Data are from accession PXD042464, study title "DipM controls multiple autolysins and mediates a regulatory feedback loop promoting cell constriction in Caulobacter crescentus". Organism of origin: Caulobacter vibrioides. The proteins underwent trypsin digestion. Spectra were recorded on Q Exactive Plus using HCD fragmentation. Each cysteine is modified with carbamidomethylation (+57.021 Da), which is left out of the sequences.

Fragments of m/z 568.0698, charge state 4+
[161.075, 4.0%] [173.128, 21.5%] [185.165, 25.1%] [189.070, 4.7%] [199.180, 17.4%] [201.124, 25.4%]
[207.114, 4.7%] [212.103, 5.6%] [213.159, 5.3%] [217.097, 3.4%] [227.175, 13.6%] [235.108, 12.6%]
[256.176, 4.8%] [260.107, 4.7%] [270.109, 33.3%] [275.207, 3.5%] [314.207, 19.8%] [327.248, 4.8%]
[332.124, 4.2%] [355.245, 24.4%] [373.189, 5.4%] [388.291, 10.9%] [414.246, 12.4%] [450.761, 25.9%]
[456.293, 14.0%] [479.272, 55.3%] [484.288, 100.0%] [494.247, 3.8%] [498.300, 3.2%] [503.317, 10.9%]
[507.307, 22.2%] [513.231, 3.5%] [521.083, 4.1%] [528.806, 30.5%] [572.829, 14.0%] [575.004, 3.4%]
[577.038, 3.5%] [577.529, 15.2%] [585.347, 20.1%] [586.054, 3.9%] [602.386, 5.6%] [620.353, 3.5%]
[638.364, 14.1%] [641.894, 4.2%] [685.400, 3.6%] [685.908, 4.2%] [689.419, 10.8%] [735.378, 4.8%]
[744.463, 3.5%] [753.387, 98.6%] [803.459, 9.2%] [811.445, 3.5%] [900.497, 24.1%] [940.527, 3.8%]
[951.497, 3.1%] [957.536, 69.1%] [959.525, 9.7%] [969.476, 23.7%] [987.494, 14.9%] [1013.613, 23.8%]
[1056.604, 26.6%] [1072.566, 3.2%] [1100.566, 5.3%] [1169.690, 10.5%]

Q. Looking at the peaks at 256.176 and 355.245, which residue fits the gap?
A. The residue matching the gap of 99.069 is valine (V), residue mass 99.068.

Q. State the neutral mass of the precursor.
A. 2268.250 Da, where the mass equals 4 times (m/z − 1.00728).

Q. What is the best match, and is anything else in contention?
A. RVVEPGDFSILVGPNSVDLKK (99%)

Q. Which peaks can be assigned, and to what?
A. y2 +KK = 275.207 | y3 +L = 388.291 | y4 +D = 503.317 | y5 +V = 602.386 | y6 +S = 689.419 | y7 +N = 803.459 | y8++ +P = 450.761 | y9 +G = 957.536 | y9++ = 479.272 | y10 +V = 1056.604 | y10++ = 528.806 | y11 +L = 1169.690 | y11++ = 585.347 | y12++ +I = 641.894 | y13++ +S = 685.400 | b2 +RV = 256.176 | b3 +V = 355.245 | b4 +E = 484.288 | b6 +PG = 638.364 | b7 +D = 753.387 | b9 +FS = 987.494 | b9++ = 494.247 | b10 +I = 1100.566 | b6-H2O = 620.353 | b7-H2O = 735.378 | b9-H2O = 969.476 | a3 = 327.248 | a4 = 456.293 | internal SI-CO = 173.128 | internal LV-CO = 185.165 | internal IL-CO = 199.180 | internal SI = 201.124 | internal FS-CO = 207.114 | internal PN = 212.103 | internal LV = 213.159 | internal FS-H2O = 217.097 | internal IL = 227.175 | internal FS = 235.108 | internal PGD = 270.109 | internal SIL = 314.207 | internal PNSVD = 513.231 | y13++ isotope = 685.908

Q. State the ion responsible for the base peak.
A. m/z 484.288: b4, the first 4 residues (RVVE), charge 1+.

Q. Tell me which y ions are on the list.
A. y2, y3, y4, y5, y6, y7, y8, y9, y10, y11, y12 and y13.